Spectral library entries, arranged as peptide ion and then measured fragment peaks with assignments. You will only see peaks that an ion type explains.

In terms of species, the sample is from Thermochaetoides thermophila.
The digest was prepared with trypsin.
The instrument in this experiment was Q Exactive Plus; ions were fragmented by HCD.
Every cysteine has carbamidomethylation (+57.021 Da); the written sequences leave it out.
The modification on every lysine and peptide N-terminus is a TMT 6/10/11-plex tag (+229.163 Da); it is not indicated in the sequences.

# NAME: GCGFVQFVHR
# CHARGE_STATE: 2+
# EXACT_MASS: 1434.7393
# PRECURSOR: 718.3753
      m/e    Height       Ion
  110.071        47     imm H
  120.080        13     imm F
  158.092         8   y1-NH3+
  175.118       100       y1+
  200.138         7 int. VQ-CO
  228.134        11   int. VQ
  230.170        55 intact tag
  259.196         8       a1+
  287.190        15       b1+
  295.150        30   y2-NH3+
  312.177        15       y2+
  411.245         9       y3+
  419.226        10       a2+
  447.221        12       b2+
  504.241         9       b3+
  558.314         8       y4+
  623.314        12       a4+
  651.310        44       b4+
  686.368        16       y5+
  709.367        23 prec-H2O++
  709.862        76 prec-NH3++
  722.385         7       a5+
  750.376        39       b5+
  785.438        13       y6+
  850.438         9       a6+
  878.437        76       b6+
  932.503        11       y7+
  989.525        23       y8+
  997.512        17       a7+
 1025.505        78       b7+
 1096.582        15       a8+
 1124.573        88       b8+
 1149.566        20       y9+
END
Assignment confidence: very strong

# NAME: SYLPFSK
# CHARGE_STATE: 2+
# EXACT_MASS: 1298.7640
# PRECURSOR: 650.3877
      m/e    Height       Ion
  120.080         2     imm F
  136.075         3     imm Y
  230.169        33 intact tag
  289.207         4       a1+
  317.201        18       b1+
  376.274        13       y1+
  452.270         8       a2+
  462.253         4   b2-H2O+
  463.306        13       y2+
  480.264        41       b2+
  565.352        17       a3+
  593.348        50       b3+
  610.376         6       y3+
  641.383         8 prec-H2O++
  707.427       100       y4+
  809.477         2       a5+
  820.512        16       y5+
  837.469         6       b5+
  924.502         4       b6+
  983.576         9       y6+
END
Assignment confidence: very strong

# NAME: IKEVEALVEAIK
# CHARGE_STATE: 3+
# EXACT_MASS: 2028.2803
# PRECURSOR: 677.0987
      m/e    Height       Ion
  201.123         3 int. EV-CO
  229.118         3   int. EV
  230.170        18 intact tag
  343.254         4       b1+
  376.275        41       y1+
  415.280        18      b3++
  464.814        11      b4++
  489.358        25       y2+
  529.336        46      b5++
  560.396        43       y3+
  564.854        84      b6++
  621.396       100      b7++
  670.930        55      b8++
  671.096        11 prec-H2O+++
  689.438        66       y4+
  735.451        52      b9++
  770.970        27     b10++
  788.507        44       y5+
  827.513         3     b11++
  844.022         7     y11++
  901.592        12       y6+
  972.628        11       y7+
 1057.662         7       b5+
 1101.670         8       y8+
 1200.743         3       y9+
 1241.791         7       b7+
END
Assignment confidence: very strong